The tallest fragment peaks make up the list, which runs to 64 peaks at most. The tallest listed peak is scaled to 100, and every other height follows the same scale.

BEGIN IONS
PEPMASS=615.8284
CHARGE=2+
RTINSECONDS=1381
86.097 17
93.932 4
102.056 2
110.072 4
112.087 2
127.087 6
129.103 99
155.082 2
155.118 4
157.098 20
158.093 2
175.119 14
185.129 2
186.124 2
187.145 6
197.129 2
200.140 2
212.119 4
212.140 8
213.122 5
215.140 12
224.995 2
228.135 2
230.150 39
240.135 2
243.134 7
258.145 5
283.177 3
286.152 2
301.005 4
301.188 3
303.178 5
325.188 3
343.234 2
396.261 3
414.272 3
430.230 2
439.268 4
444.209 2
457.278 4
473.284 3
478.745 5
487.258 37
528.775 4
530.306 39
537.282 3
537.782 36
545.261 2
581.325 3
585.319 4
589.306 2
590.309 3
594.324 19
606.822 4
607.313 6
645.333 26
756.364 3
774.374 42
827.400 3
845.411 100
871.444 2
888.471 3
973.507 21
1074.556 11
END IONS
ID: [Carbamyl]-ITKAEDGGIGAR (likely, 80%)
Identified fragments: imm. L/I at 86.10, imm. E at 102.06, imm. R-NH3 at 112.09, a1 at 129.10, b1 at 157.10, y1-NH3 at 158.09, y1 at 175.12, int(KA) at 200.14, int(GGI) at 228.14, a2 at 230.15, b2-H2O at 240.14, b2 at 258.15, int(TKA-H2O) at 283.18, y3-NH3 at 286.15, int(TKA) at 301.19, y3 at 303.18, int(TKAE) at 430.23, b4-H2O at 439.27, int(KAED) at 444.21, b4 at 457.28, y5 at 473.28, y10-NH3^2+ at 478.75, y10^2+ at 487.26, b11^2+ at 528.78, y6 at 530.31, y11^2+ at 537.78, precursor-H2O^2+ at 606.82, precursor-NH3^2+ at 607.31, y7 at 645.33, y8-H2O at 756.36, y8 at 774.37, y9-H2O at 827.40, y9 at 845.41, y10 at 973.51, y11 at 1074.56

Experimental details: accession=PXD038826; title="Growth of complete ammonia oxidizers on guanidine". The material is from Candidatus Nitrospira inopinata. The peptides result from digestion with trypsin. Fragmentation was carried out by HCD, with Q Exactive HF as the instrument.